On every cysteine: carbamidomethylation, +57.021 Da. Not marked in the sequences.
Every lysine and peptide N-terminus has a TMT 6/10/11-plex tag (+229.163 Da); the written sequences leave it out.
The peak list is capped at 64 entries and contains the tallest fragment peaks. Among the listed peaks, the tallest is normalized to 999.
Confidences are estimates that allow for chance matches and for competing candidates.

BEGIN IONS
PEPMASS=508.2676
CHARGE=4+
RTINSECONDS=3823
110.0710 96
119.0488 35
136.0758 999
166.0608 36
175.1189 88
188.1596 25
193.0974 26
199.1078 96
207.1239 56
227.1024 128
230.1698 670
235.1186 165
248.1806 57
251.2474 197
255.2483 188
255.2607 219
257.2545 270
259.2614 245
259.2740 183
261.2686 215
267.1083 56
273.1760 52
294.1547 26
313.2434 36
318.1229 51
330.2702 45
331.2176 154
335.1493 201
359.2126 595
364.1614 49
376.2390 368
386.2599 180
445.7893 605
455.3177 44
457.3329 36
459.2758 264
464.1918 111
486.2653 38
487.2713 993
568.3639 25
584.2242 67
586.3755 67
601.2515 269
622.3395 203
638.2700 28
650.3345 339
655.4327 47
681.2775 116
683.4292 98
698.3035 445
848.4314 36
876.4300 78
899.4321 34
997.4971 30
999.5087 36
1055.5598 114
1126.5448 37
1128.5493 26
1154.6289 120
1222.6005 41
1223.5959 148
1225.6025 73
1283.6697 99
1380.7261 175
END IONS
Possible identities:
  EQYPEVKPHECR (high, 99%)
Elemental formula: C83[13C]8H142N22[15N]2O26S | Monoisotopic mass: 2029.0457 Da | Backbone bonds with an ion: 11 of 11 | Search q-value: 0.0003 | Source protein: procollagen-lysine 5-dioxygenase (MGAL_10B048243, A0A8B6E669) | Protein positions: 144-155 | Measured neutral mass: 2029.041 Da | Residues the ladder does not order: none
Fragment assignments: 110.07 -> imm(H) | 136.08 -> imm(Y) | 175.12 -> y1 | 199.11 -> int(PE-CO) | 207.12 -> int(PH-CO) | 227.10 -> int(PE) | 230.17 -> intact tag | 235.12 -> int(PH) | 267.11 -> int(HE) | 318.12 -> y2-NH3 | 331.22 -> a1 | 335.15 -> y2 | 359.21 -> b1 | 364.16 -> int(PHE) | 455.32 -> int(KP) | 457.33 -> int(VK) | 459.28 -> a2 | 464.19 -> y3 | 487.27 -> b2 | 568.36 -> int(EVK-H2O) | 584.22 -> y4-NH3 | 586.38 -> int(EVK) | 601.25 -> y4 | 622.34 -> a3 | 650.33 -> b3 | 681.28 -> y5-NH3 | 683.43 -> int(PEVK) | 698.30 -> y5 | 848.43 -> a5 | 876.43 -> b5 | 1055.56 -> y6 | 1154.63 -> y7 | 1283.67 -> y8 | 1380.73 -> y9

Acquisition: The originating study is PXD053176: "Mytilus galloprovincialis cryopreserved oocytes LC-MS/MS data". The sample was sourced from Mytilus galloprovincialis. Sample conditions: material: oocytes; multiplexed conditions: seawater control, DMSO 1.5 M, ethylene glycol 1.5 M, each cryoprotectant with flash freezing or monitored slow freezing; fraction: 3. Proteins were proteolysed with trypsin. Instrument: LTQ Orbitrap Elite.